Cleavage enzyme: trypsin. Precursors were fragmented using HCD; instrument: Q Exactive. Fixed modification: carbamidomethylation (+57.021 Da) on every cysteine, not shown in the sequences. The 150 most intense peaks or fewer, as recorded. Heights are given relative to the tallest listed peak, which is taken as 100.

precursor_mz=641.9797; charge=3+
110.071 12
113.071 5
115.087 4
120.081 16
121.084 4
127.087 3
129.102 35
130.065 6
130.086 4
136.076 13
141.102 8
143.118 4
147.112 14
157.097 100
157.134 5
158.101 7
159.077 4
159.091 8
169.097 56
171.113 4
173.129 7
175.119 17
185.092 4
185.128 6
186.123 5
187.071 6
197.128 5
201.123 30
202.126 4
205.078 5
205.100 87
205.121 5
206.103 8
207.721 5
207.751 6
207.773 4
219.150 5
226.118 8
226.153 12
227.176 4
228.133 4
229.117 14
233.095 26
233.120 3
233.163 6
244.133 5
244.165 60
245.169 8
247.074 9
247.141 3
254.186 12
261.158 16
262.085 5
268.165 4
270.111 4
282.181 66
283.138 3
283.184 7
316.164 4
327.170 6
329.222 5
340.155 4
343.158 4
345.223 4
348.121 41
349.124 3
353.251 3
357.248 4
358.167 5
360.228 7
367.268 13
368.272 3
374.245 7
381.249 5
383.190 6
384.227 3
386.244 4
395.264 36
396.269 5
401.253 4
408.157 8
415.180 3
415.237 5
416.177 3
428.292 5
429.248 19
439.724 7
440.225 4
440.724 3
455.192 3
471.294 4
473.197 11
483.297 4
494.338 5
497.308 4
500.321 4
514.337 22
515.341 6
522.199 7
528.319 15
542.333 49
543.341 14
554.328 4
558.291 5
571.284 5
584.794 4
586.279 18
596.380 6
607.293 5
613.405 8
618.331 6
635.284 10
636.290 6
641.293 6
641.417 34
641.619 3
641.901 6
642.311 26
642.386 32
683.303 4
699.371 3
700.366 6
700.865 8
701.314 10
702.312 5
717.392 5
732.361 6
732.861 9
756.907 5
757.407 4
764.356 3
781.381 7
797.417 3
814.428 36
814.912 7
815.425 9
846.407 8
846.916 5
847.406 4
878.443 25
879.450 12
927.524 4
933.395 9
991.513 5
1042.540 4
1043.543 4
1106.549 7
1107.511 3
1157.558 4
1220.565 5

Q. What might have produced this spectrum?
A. {"TMDIGGDKDLPYM[+15.9949]NLPK": 0.99}

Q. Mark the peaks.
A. {"205.10": "a2", "244.17": "y2", "348.12": "b3", "129.10": "y1-H2O", "233.10": "b2", "878.44": "y7", "147.11": "y1", "136.08": "imm(Y)", "226.15": "y2-H2O", "879.45": "y7 13C", "635.28": "int PYM[+15.9949]NL", "732.86": "y13^2 13C", "933.40": "b9", "206.10": "a2 13C", "700.87": "y13-CH4SO^2 13C", "408.16": "int PYM[+15.9949]", "245.17": "y2 13C", "439.72": "y7^2", "522.20": "int PYM[+15.9949]N", "1106.55": "y9", "636.29": "int PYM[+15.9949]NL 13C", "700.37": "y13-CH4SO^2", "732.36": "y13^2", "618.33": "y5", "717.39": "y6-CH4SO", "343.16": "int DIGG", "554.33": "y5-CH4SO", "130.09": "y1-NH3", "440.23": "y7^2 13C", "357.25": "y3", "927.52": "y8-CH4SO", "228.13": "int IGG", "471.29": "y4", "416.18": "int GDKD", "440.72": "y7^2 13C2", "764.36": "y6-NH3", "349.12": "b3 13C"}

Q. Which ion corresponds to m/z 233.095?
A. m/z 233.095: b2, the first 2 residues (TM), charge 1+.